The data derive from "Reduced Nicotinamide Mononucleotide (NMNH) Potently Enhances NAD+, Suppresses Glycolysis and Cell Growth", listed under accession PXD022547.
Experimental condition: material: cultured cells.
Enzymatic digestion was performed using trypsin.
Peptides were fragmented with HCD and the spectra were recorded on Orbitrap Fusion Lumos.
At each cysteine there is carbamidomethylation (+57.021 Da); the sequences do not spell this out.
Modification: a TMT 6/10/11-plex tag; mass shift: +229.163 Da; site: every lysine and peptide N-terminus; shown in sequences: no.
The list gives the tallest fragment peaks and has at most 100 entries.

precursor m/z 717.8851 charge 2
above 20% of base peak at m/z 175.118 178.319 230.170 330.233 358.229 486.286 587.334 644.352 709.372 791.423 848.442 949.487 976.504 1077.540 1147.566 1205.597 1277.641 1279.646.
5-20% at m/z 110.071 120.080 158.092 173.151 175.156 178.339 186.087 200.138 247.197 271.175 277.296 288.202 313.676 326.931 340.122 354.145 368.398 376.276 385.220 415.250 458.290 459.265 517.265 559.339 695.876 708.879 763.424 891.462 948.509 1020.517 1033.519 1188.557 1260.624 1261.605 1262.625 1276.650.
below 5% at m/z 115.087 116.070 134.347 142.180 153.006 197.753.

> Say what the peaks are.
175.118,y1+
288.202,y2+
459.265,y4+
949.487,y9+
1020.517,y10+
1077.540,y11+
358.229,b1+
415.250,b2+
486.286,b3+
587.334,b4+
644.352,b5+
791.423,b6+
848.442,b7+
976.504,b8+
1033.519,b9+
1147.566,b10+
158.092,y1-NH3+
271.175,y2-NH3+
385.220,y3-NH3+
330.233,a1+
458.290,a3+
559.339,a4+
763.424,a6+
948.509,a8+
708.879,prec-H2O++
709.372,prec-NH3++
186.087,internal GQ
120.080,F immonium
230.170,whole tag

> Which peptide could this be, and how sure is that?
- QGATGFGQGNIR 0.99

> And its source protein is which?
4-hydroxyphenylpyruvate dioxygenase-like protein (HPDL, Q96IR7), residues 344 to 355.

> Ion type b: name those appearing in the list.
b1, b2, b3, b4, b5, b6, b7, b8, b9 and b10.